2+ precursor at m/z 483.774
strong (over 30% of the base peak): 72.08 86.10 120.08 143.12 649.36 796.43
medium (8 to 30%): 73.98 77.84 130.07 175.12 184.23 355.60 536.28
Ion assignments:
immonium F: 120.08
immonium V: 72.08
immonium L/I: 86.10
y6: 796.43
y5: 649.36
a2: 143.12
y4: 536.28
y1: 175.12
Top candidate: VAFIDFVR
Certainty: near certain
Mods: none
Molecular formula: C47H71N11O11
Monoisotopic mass: 965.5335 Da
Share of listed intensity explained: 81%
Bonds covered: 4 of 7
Protein: Protein kinase domain-containing protein (ASPBRDRAFT_190196, A0A1L9UZ78)
Location: 647-654
Taxon: Aspergillus brasiliensis
Observed mass: 965.533 Da
Stretches of unproven order: V1-A2, D5-V7

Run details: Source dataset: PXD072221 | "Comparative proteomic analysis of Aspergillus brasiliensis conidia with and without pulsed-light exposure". The biological material was derived from Aspergillus brasiliensis CBS 101740. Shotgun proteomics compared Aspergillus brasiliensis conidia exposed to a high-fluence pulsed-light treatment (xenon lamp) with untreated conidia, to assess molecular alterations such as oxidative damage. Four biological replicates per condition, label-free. Sample details: strain: CBS 101740; material: conidia; treatment: untreated control; dose: 0 J/cm2. Protease used: trypsin. Acquired on Q Exactive HF.